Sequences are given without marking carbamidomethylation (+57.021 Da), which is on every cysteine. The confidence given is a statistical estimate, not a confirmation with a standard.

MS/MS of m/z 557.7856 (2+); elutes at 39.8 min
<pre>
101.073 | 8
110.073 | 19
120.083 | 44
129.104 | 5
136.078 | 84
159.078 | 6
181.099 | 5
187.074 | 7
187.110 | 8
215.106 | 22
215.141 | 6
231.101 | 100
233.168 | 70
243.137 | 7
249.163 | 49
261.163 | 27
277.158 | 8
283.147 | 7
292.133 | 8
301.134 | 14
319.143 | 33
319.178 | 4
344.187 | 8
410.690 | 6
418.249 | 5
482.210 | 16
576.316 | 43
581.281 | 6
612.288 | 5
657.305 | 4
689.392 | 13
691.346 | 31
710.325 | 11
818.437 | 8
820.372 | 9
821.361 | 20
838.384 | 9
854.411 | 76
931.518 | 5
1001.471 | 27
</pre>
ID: IFYDGTVGSR
How sure: 99%
PTMs: none
Elemental formula: C50H75N13O16
Calculated mass: 1113.5455 Da
Precursor mass error: +10.0 ppm
Protein: Amidohydrolase (RAK27_16275, A0AAW9K6H0)
Measured neutral mass: 1113.557 Da
Assignments:
<pre>
101.073 | 8 none
110.073 | 19 none
120.083 | 44 immonium F
129.104 | 5 none
136.078 | 84 immonium Y
159.078 | 6 internal GT
181.099 | 5 none
187.074 | 7 none
187.110 | 8 none
215.106 | 22 none
215.141 | 6 none
231.101 | 100 none
233.168 | 70 a2
243.137 | 7 none
249.163 | 49 none
261.163 | 27 b2
277.158 | 8 none
283.147 | 7 none
292.133 | 8 none
301.134 | 14 none
319.143 | 33 none
319.178 | 4 y3
344.187 | 8 none
410.690 | 6 none
418.249 | 5 y4
482.210 | 16 none
576.316 | 43 y6
581.281 | 6 none
612.288 | 5 none
657.305 | 4 none
689.392 | 13 none
691.346 | 31 y7
710.325 | 11 none
818.437 | 8 none
820.372 | 9 none
821.361 | 20 none
838.384 | 9 none
854.411 | 76 y8
931.518 | 5 none
1001.471 | 27 y9
</pre>
Looks chimeric with: IYQEVYHY (2+, m/z 557.77): b2 277.16 | y2 319.14 | y3 482.21 | y4 581.28 | y5 710.33 | y6 838.38

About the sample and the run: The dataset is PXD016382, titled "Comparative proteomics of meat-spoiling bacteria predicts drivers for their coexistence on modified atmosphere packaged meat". Recorded for this sample: material: bacterial cells; medium: meat simulation medium; time: exponential growth phase. Proteins were cut into peptides with trypsin. Instrument used: Q Exactive HF-X. Fragmentation used: HCD.